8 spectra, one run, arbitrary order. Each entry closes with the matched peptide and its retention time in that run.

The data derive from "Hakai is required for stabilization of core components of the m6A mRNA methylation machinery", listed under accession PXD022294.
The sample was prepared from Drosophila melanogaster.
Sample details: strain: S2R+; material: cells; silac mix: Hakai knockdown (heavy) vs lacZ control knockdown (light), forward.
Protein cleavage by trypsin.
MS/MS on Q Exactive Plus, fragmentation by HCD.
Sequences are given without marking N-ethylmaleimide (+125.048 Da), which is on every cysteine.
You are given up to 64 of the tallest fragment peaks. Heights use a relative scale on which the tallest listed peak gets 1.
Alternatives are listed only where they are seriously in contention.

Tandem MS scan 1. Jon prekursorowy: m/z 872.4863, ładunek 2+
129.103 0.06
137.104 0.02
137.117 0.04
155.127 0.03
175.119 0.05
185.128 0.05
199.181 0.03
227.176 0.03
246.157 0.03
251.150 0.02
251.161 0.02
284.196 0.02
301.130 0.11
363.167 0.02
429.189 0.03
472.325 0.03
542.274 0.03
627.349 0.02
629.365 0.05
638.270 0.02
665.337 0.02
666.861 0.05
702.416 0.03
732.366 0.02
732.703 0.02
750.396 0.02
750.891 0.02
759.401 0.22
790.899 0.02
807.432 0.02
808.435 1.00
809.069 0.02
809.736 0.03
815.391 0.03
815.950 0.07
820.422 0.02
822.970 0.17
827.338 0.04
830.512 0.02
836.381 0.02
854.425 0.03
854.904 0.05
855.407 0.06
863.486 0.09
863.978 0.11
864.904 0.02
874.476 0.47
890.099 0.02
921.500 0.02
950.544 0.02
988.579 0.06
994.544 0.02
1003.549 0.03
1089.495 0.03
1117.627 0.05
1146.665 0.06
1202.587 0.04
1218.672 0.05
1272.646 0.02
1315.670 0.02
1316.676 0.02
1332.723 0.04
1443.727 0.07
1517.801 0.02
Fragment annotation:
175.12,y1+ +R
246.16,y2+ +A
472.33,y4+ +LI
702.42,y6+ +TE
830.51,y7+ +K
988.58,y9+ +GT
1117.63,y10+ +E
1218.67,y11+ +T
1332.72,y12+ +N
666.86,y12++
1517.80,y14+ +GQ
759.40,y14++
815.95,y15++ +L
227.18,b2+ +IL
284.20,b3+ +G
627.35,b6+ +QNT
1272.65,b12+
750.40,y14-H2O++
750.89,y14-NH3++
807.43,y15-NH3++
199.18,a2+
863.49,p-H2O++
863.98,p-NH3++
Match: ILGQNTEGTKTELIAR [almost certain]
Retention time: 60.6 min

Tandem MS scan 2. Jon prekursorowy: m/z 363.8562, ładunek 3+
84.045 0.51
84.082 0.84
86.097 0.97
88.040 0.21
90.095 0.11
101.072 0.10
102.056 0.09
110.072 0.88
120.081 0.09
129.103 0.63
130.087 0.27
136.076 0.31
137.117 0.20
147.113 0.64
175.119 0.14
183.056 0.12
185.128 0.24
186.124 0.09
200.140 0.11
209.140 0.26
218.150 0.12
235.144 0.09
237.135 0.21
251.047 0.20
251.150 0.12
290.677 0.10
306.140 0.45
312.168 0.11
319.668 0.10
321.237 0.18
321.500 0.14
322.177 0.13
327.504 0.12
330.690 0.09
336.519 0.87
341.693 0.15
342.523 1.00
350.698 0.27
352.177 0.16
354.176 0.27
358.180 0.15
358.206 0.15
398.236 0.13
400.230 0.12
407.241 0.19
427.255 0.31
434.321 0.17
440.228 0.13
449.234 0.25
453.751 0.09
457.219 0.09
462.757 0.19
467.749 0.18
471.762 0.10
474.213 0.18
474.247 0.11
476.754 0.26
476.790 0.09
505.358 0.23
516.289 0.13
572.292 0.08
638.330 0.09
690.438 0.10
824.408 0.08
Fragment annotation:
147.11,y1+ +K
350.70,y5++
407.24,y6++ +I
471.76,y7++ +E
129.10,y1-H2O+
130.09,y1-NH3+
462.76,y7-H2O++
342.52,p-CH4SO+++
358.18,p-NH3+++
84.05,immonium E-H2O
84.08,immonium K-NH3
86.10,immonium L/I
102.06,immonium E
110.07,immonium H
136.08,immonium Y
Match: M[+15.9949]EIYRPHK [almost certain]
Retention time: 15.5 min

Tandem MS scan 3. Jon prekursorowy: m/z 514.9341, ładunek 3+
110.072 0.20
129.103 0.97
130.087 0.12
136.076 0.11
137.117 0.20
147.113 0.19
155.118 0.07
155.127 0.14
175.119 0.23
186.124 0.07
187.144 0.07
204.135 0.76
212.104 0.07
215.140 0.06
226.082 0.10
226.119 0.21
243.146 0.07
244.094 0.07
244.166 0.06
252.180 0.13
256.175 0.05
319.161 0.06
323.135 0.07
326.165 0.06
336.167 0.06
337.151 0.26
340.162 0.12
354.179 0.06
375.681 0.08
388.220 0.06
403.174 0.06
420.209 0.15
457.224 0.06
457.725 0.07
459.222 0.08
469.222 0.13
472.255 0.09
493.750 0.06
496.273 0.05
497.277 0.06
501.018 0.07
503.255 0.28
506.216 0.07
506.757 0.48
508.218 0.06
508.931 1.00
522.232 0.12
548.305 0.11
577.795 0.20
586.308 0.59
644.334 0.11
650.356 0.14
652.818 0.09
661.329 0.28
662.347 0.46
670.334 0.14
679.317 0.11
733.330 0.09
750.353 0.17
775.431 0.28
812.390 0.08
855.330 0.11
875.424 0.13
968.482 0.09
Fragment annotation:
147.11,y1+ +K
204.14,y2+ +G
319.16,y3+ +D
420.21,y4+ +T
548.31,y5+ +K
662.35,y6+ +N
775.43,y7+ +L
388.22,y7++
586.31,y11++
650.36,y12++ +K
244.09,b2+ +EN
670.33,b12++
129.10,y1-H2O+
130.09,y1-NH3+
186.12,y2-H2O+
644.33,y6-H2O+
577.80,y11-NH3++
226.08,b2-H2O+
354.18,b3-H2O+
226.12,b4-H2O++
679.32,b6-H2O+
340.16,b6-H2O++
750.35,b7-H2O+
375.68,b7-H2O++
661.33,b12-H2O++
508.93,p-H2O+++
212.10,internal PN
243.15,internal NK
459.22,internal NKTD
Match: ENKPNNALNKTDGK [almost certain]
Retention time: 11.0 min

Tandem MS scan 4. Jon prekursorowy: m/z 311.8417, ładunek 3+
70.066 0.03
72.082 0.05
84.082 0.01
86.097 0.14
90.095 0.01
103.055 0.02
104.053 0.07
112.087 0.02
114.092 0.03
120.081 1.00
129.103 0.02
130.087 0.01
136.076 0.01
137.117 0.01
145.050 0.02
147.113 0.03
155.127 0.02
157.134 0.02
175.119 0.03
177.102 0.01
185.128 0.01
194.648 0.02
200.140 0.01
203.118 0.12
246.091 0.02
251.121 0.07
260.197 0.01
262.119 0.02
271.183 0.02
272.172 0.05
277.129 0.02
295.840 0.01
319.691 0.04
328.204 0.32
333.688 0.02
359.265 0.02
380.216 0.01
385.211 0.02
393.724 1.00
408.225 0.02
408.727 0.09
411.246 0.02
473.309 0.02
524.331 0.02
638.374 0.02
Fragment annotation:
175.12,y1+ +R
272.17,y2+ +P
271.18,y4++ +LR
328.20,y5++ +N
393.72,y6++ +M
411.25,y3-NH3+
524.33,y4-NH3+
638.37,y5-NH3+
319.69,y5-NH3++
385.21,y6-NH3++
251.12,a2+
246.09,internal MN
70.07,immonium P
86.10,immonium L/I
104.05,immonium M
112.09,immonium R-NH3
120.08,immonium F
Match: FMNLRPR [almost certain]
Retention time: 42.8 min

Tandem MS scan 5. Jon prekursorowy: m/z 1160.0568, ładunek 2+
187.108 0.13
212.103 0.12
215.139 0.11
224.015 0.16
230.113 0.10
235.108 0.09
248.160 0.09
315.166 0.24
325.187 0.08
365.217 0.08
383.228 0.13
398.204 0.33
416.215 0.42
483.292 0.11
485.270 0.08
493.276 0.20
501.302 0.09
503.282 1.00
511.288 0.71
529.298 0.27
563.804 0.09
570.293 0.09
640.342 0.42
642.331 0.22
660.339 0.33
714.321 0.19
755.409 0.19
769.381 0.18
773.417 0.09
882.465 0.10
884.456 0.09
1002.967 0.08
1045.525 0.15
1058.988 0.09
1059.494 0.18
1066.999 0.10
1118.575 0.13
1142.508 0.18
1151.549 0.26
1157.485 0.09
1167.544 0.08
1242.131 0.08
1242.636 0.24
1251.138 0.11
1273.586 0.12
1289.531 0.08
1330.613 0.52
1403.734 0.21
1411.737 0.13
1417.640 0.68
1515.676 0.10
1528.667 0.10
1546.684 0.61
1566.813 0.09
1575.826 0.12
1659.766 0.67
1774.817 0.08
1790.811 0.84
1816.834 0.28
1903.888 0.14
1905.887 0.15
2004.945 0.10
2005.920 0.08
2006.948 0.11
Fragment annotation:
248.16,y2+ +TK
503.28,y5+ +PSA
640.34,y6+ +H
769.38,y7+ +E
882.47,y8+ +L
1045.53,y9+ +Y
1273.59,y10+ +C
1330.61,y11+ +G
1417.64,y12+ +S
1546.68,y13+ +E
1659.77,y14+ +L
1790.81,y15+ +M
1903.89,y16+ +L
2004.95,y17+ +T
1002.97,y17++
1067.00,y18++ +Q
187.11,b2+ +SV
315.17,b3+ +Q
416.22,b4+ +T
529.30,b5+ +L
660.34,b6+ +M
773.42,b7+ +L
1816.83,b15+
485.27,y5-H2O+
1528.67,y13-H2O+
398.20,b4-H2O+
511.29,b5-H2O+
642.33,b6-H2O+
755.41,b7-H2O+
884.46,b8-H2O+
501.30,a5+
1151.55,p-NH3++
212.10,internal QT-H2O
215.14,internal TL
230.11,internal QT
Match: SVQTLMLESGCYLEHPSATK [almost certain]
Retention time: 119.5 min

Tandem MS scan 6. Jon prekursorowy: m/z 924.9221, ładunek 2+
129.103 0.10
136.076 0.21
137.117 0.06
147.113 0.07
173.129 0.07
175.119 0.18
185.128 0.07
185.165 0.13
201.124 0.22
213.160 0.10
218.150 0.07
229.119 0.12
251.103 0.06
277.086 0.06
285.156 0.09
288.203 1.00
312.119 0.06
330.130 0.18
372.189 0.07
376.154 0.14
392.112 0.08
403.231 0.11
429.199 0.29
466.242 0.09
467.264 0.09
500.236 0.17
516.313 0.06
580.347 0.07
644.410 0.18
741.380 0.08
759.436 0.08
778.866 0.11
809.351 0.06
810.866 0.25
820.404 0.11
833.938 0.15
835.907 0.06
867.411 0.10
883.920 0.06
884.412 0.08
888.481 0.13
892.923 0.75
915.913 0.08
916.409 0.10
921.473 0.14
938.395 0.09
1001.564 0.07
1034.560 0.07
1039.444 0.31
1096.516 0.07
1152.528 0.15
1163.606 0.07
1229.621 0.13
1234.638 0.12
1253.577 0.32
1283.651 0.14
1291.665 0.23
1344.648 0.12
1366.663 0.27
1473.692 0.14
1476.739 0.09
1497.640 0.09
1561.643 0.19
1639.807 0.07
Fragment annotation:
175.12,y1+ +R
288.20,y2+ +L
403.23,y3+ +D
516.31,y4+ +L
644.41,y5+ +K
759.44,y6+ +D
888.48,y7+ +E
1001.56,y8+ +I
1229.62,y9+ +C
1344.65,y10+ +D
1473.69,y11+ +E
810.87,y12++ +M[+15.9949]
867.41,y13++ +I
229.12,b2+ +DI
376.15,b3+ +M[+15.9949]
1561.64,b12+
778.87,y12-CH4SO++
1497.64,b12-CH4SO+
201.12,a2+
892.92,p-CH4SO++
915.91,p-H2O++
916.41,p-NH3++
392.11,internal M[+15.9949]ED
Match: DIM[+15.9949]EDCIEDKLDLR [almost certain]
Retention time: 110.8 min

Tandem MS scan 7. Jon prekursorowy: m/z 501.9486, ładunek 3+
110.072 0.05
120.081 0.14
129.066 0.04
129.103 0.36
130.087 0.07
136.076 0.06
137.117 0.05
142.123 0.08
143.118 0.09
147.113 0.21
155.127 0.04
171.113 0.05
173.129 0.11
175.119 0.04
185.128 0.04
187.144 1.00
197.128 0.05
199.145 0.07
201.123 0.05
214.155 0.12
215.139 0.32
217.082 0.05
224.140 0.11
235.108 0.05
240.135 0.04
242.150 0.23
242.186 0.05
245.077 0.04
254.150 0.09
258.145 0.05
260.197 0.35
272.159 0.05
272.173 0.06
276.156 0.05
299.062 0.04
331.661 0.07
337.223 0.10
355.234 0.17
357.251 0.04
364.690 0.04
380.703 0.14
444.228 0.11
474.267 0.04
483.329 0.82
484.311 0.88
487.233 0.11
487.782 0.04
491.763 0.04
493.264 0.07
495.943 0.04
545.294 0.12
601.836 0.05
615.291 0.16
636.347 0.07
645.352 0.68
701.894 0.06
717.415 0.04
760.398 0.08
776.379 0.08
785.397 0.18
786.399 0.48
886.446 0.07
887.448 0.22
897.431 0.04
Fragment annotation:
147.11,y1+ +K
276.16,y2+ +E
717.42,y6+
487.78,y8++ +EK
545.29,y9++ +D
601.84,y10++ +I
645.35,y11++ +S
701.89,y12++ +L
215.14,b2+ +TL
129.10,y1-H2O+
130.09,y1-NH3+
258.15,y2-H2O+
636.35,y11-H2O++
197.13,b2-H2O+
187.14,a2+
495.94,p-H2O+++
Match: TLSIDEKAEIKEK [almost certain]
Retention time: 45.1 min

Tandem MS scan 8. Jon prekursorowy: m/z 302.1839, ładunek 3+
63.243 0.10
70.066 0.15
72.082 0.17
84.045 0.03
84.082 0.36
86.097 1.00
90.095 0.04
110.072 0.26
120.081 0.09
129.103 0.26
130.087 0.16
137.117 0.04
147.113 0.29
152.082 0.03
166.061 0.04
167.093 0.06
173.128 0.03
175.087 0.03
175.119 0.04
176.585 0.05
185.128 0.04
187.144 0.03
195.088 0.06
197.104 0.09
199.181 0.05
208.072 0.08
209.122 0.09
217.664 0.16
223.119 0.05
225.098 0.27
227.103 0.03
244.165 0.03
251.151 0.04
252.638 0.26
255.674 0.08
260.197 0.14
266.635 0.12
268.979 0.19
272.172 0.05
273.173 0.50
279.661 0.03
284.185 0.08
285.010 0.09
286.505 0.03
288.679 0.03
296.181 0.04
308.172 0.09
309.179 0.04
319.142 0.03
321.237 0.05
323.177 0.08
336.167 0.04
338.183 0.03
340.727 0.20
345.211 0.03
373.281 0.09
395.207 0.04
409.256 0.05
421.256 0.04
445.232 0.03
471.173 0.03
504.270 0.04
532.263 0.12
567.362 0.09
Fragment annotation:
147.11,y1+ +K
260.20,y2+ +L
373.28,y3+ +L
187.14,y3++
255.67,y4++ +H
567.36,y5+ +G
284.19,y5++
340.73,y6++ +L
409.26,y7++ +H
273.17,y7+++
225.10,b2+ +SH
338.18,b3+ +L
395.21,b4+ +G
532.26,b5+ +H
266.64,b5++
323.18,b6++ +L
129.10,y1-H2O+
130.09,y1-NH3+
197.10,a2+
504.27,a5+
296.18,p-H2O+++
167.09,internal GH-CO
195.09,internal GH
251.15,internal HL
308.17,internal HLG
421.26,internal LGHL
445.23,internal HLGH
84.08,immonium K-NH3
86.10,immonium L/I
110.07,immonium H
Match: SHLGHLLK [almost certain]
Retention time: 21.7 min